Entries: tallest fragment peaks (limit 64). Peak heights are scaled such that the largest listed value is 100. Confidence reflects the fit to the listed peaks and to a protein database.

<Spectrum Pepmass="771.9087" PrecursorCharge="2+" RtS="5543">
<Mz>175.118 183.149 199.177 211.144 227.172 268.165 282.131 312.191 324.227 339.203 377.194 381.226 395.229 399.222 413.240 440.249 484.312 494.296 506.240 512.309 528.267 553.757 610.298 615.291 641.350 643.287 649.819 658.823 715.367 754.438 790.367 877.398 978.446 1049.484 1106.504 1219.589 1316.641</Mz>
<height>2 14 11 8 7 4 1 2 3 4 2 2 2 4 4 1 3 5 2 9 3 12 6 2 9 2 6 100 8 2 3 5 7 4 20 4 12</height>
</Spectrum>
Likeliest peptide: ILPIGATSFHEAMR - 99%
Molecular formula: C69H111N19O19S
Calculated mass: 1541.8024 Da
Mass error: +0.3 ppm
Share of listed intensity explained: 79%
Cleavages seen: 11 of 13
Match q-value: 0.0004
From protein: Enolase (HPBE_LOCUS19274, A0A183GB30)
Position in protein: 170-183
Precursor neutral mass: 1541.803 Da
Order not shown by the fragments: F9-H10, A12-M13
Ions assigned: 658.823 = y12²⁺ | 1106.504 = y10 | 183.149 = int. LP-CO | 1316.641 = y12 | 553.757 = y10²⁺ | 211.144 = int. LP | 715.367 = y13²⁺ | 978.446 = y8 | 227.172 = b2 | 649.819 = y12-H2O²⁺ | 610.298 = y11²⁺ | 877.398 = y7 | 1219.589 = y11 | 339.203 = int. PIGA | 268.165 = int. PIG | 1049.484 = y9 | 324.227 = b3 | 790.367 = y6 | 506.240 = y4 | 175.118 = y1 | 377.194 = y3 | 440.249 = int. PIGAT

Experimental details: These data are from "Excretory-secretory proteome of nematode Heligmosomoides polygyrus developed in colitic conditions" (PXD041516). Sample from Heligmosomoides polygyrus bakeri. Conditions of this sample: material: excretory-secretory products; time: L4 stage (6 days post infection). Enzymatic digestion was performed using trypsin. Instrument = LTQ Orbitrap Elite.